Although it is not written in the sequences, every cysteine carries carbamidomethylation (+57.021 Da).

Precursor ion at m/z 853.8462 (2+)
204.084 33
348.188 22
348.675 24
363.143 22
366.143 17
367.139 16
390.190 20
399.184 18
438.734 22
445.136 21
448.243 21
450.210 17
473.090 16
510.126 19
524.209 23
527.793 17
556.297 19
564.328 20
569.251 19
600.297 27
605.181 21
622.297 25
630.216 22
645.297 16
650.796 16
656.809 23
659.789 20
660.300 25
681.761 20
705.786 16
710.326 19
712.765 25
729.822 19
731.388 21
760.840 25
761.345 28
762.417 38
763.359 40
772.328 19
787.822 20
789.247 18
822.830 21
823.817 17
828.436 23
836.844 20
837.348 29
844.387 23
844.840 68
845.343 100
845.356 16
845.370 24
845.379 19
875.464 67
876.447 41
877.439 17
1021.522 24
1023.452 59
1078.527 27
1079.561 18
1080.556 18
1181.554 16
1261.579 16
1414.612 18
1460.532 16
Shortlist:
* ECEDANCPYHGNIK (low)
Ions assigned:
p-NH3++: 845.343
p-H2O++: 844.840
y7: 828.436
b10-NH3++: 630.216
b5: 605.181
y6: 731.388

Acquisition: Source species: Candidatus Lokiarchaeum ossiferum. Sample conditions: material: formaldehyde-crosslinked cell lysate; treatment: IgG beads (control); extract: immunoprecipitation, on-bead digest. Proteins were cut into peptides with trypsin. The instrument was timsTOF HT.